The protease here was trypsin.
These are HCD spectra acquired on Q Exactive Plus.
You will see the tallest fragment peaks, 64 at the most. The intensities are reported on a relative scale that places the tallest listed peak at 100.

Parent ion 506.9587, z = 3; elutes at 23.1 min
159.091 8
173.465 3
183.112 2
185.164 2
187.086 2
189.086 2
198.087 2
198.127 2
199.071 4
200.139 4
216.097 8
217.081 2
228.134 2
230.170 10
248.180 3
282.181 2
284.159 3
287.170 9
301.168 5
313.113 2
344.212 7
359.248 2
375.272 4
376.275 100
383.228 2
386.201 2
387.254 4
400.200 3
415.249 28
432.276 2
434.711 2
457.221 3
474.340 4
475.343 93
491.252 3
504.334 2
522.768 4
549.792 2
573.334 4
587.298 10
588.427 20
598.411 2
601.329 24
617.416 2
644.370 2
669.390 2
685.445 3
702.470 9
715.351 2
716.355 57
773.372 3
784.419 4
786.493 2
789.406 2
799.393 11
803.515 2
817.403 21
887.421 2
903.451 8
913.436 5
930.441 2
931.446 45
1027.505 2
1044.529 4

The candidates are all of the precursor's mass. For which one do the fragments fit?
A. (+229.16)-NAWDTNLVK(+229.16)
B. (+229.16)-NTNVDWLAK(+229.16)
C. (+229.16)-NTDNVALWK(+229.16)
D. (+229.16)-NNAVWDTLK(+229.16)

A, peptide (+229.16)-NAWDTNLVK(+229.16).

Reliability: 0.99
Labelled peaks: y1 (376.275), y2 (475.343), y3 (588.427), y4 (702.470), y5 (803.515), b1 (344.212), b2 (415.249), b3 (601.329), b4 (716.355), b5 (817.403), b6 (931.446), b7 (1044.529), y1-NH3 (359.248), y4-NH3 (685.445), y5-NH3 (786.493), b5-H2O (799.393), b6-H2O (913.436), b7-NH3 (1027.505), a2 (387.254), a3 (573.334), a5 (789.406), a6 (903.451), int(DT-CO) (189.086), int(TN-H2O) (198.087), int(DT-H2O) (199.071), int(NL-CO) (200.139), int(TN) (216.097), int(DT) (217.081), int(NL) (228.134), Imm-W (159.091), cleaved tag (230.170)